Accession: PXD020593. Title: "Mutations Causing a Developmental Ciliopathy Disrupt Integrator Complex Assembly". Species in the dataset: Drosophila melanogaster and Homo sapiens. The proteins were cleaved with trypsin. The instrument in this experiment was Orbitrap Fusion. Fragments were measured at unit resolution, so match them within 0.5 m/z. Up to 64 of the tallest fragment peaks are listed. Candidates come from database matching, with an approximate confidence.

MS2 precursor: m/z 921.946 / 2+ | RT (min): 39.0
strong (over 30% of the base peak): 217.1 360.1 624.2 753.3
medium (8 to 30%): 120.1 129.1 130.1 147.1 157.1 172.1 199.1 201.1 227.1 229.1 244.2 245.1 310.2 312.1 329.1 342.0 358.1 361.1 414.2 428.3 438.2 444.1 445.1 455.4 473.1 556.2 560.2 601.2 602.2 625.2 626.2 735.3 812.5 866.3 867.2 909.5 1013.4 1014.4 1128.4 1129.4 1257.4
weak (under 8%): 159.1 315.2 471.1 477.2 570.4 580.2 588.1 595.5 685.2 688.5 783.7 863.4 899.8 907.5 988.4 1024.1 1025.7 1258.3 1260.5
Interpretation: MLDILEDFLEGEQYK
Probability: 99%
Also possible: none close
Modified residues: none
Elemental formula: C83H127N17O28S
Intensity explained: 62%
Bond coverage: 12 of 14
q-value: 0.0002
Explained peaks:
immonium F 120.1
y1-H2O 129.1
y1-NH3 130.1
y1 147.1
a2 217.1
b2-H2O 227.1
b2 245.1
y2 310.2
b3-H2O 342.0
b3 360.1
b3 isotope 361.1
y3 438.2
a4 445.1
b4 473.1
y5 624.2
y5 isotope 625.2
y6-H2O 735.3
y6 753.3
y7 866.3
y7 isotope 867.2
y8 1013.4
y8 isotope 1014.4
y9 1128.4
y9 isotope 1129.4
y10 1257.4
y10 isotope 1258.3